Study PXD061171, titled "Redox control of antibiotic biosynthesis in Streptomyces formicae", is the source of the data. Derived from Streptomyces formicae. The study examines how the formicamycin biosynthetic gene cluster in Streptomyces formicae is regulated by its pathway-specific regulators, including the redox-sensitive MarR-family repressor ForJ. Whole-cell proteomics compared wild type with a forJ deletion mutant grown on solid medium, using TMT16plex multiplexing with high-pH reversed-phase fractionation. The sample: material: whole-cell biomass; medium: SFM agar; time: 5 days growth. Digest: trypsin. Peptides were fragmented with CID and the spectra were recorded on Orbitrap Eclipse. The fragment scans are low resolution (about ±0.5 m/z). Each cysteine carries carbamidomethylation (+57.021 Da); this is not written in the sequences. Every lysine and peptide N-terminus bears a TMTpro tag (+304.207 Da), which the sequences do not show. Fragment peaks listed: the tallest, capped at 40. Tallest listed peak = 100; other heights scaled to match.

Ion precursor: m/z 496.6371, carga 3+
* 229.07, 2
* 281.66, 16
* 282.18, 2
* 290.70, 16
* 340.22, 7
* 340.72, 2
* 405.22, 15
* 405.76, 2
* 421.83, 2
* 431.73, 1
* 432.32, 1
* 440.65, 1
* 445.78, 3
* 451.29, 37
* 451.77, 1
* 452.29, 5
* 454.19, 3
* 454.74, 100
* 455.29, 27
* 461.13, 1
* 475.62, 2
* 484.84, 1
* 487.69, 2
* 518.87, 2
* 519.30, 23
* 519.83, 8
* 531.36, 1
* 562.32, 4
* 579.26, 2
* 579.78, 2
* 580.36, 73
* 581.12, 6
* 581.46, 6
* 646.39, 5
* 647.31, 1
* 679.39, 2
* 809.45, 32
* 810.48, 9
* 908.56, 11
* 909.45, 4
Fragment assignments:
451.29,y1 +K
580.36,y2 +E
290.70,y2++
679.39,y3 +V
340.22,y3++
646.39,b3 +LLD
809.45,b4 +Y
405.22,b4++
908.56,b5 +V
454.74,b5++
519.30,b6++ +E
562.32,y2-H2O
445.78,b5-H2O++
647.31,b3 isotope
810.48,b4 isotope
909.45,b5 isotope
Sequence: LLDYVEK 99%
Elemental formula: C57[13C]14H116N10[15N]4O19
Error: +0.2 ppm
Matched intensity: 78%
Backbone bonds with an ion: 4 of 6
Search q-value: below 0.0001
Protein: Uncharacterized protein (KY5_4213, A0A291QBZ8)
Residues the ladder does not order: L1-D3